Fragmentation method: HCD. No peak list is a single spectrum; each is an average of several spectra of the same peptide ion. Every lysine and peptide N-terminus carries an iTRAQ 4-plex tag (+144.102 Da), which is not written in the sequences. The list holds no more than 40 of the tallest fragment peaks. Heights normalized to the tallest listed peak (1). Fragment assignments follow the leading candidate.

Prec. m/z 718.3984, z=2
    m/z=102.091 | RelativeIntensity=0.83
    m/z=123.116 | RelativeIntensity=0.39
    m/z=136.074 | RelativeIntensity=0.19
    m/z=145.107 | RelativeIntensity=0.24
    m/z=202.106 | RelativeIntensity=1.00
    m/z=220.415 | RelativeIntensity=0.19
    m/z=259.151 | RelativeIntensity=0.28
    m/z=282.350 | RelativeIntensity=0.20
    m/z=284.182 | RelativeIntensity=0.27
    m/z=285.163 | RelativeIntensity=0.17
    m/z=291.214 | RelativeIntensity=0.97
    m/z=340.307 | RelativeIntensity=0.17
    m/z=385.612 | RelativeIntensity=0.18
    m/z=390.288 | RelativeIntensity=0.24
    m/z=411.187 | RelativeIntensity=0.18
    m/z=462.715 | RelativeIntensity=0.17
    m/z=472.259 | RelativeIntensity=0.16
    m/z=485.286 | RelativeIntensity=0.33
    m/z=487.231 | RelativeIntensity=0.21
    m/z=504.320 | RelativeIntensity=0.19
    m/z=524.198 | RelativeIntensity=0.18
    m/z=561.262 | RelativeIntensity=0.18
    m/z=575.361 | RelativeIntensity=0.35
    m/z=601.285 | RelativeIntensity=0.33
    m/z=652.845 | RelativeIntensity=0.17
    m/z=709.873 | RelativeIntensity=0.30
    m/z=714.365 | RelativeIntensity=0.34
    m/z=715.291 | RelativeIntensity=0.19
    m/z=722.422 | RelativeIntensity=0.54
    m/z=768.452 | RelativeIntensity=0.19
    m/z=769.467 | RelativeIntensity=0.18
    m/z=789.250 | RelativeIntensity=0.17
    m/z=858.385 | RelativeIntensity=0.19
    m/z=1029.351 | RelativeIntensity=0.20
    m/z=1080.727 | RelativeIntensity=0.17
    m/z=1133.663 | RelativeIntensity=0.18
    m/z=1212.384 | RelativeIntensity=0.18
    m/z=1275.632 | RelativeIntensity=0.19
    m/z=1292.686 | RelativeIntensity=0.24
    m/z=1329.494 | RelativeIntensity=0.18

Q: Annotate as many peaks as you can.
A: 291.214 is y1+ +K; 390.288 is y2+ +V; 504.320 is y3+ +N; 575.361 is y4+ +A; 722.422 is y5+ +F; 259.151 is b1+ +N; 487.231 is b3+ +NN; 601.285 is b4+ +N; 714.365 is b5+ +L; 709.873 is prec-NH3++; 145.107 is intact tag

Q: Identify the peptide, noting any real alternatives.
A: {"NNNNLFANVK": "99%"}

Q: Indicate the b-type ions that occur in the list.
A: b1, b3, b4 and b5.

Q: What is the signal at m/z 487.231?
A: m/z 487.231, ion b3+, the first 3 residues (NNN), charge 1+.